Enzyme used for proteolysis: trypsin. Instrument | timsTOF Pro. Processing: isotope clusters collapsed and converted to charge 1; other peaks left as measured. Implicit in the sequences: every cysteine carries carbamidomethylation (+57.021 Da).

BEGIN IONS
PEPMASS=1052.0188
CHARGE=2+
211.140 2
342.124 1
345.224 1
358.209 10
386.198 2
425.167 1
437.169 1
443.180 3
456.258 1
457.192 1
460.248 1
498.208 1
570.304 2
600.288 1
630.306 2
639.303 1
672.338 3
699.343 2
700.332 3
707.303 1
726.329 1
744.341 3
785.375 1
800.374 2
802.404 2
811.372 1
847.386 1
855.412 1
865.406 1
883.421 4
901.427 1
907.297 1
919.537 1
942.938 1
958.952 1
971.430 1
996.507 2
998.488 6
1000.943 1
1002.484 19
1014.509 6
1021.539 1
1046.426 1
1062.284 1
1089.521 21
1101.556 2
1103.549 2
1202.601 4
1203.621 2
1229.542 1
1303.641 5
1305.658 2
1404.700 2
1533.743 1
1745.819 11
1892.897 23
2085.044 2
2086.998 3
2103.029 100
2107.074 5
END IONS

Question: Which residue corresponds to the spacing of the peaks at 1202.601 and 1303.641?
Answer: gap=101.040; residue=threonine (T); residue mass=101.048

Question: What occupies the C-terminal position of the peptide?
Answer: It is arginine (R).

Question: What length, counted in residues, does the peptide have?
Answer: Length: 19 residues.

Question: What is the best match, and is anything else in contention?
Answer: PLFPDETTLSPSQTEDVAR
Chance of being right: 0.99

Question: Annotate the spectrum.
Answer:
mz,ion
2103.03,p
1892.90,y17
1089.52,y10
1002.48,y9
1745.82,y16
358.21,b3
1014.51,b9
1303.64,y12
883.42,b8-H2O
1202.60,y11
443.18,int. PDET
672.34,y6-H2O
996.51,b9-H2O
1101.56,b10
699.34,b6
570.30,b5
800.37,b7
1404.70,y13
211.14,b2
460.25,y4
345.22,y3
1533.74,y14
901.43,b8

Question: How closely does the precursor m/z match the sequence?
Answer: We calculate m/z 1052.0157, so the error is +3.0 ppm.

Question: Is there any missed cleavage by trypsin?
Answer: The peptide contains none.

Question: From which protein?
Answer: Sushi domain-containing protein 2 (Susd2, Q9DBX3), residues 660 to 678.